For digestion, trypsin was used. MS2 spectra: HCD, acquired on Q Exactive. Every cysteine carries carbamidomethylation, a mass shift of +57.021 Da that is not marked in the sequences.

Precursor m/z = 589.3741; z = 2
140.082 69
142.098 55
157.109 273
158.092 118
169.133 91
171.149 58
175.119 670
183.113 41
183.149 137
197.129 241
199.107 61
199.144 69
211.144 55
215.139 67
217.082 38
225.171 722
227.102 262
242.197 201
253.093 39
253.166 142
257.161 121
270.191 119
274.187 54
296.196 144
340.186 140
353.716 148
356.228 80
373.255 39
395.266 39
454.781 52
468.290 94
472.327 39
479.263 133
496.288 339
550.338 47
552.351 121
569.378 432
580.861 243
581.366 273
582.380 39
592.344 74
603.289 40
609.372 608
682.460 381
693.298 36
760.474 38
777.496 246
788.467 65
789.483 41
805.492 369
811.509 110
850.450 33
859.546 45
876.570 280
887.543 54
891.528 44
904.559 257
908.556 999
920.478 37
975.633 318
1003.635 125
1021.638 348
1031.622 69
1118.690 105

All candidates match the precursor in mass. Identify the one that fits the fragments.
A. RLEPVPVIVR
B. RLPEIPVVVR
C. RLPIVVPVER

Select B (RLPEIPVVVR).

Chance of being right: 99%
Peak identities: 157.11 y1-H2O, 158.09 y1-NH3, 169.13 int. PV-CO, 171.15 int. VV-CO, 175.12 y1, 183.15 int. LP-CO, 197.13 int. PV, 199.11 int. PE-CO, 199.14 int. VV, 211.14 int. LP, 227.10 int. PE, 242.20 a2, 253.17 b2-NH3, 257.16 y2-NH3, 270.19 b2, 274.19 y2, 296.20 int. PVV, 340.19 int. LPE, 353.72 b6^2, 356.23 y3-NH3, 373.26 y3, 395.27 int. PVVV, 454.78 y8^2, 468.29 a4, 472.33 y4, 479.26 b4-NH3, 496.29 b4, 552.35 y5-NH3, 569.38 y5, 580.86 precursor-NH3^2, 581.37 precursor-NH3^2 13C, 592.34 b5-NH3, 609.37 b5, 682.46 y6, 777.50 a7, 788.47 b7-NH3, 805.49 b7, 811.51 y7, 876.57 a8, 891.53 y8-NH3, 904.56 b8, 908.56 y8, 975.63 a9, 1003.64 b9, 1021.64 y9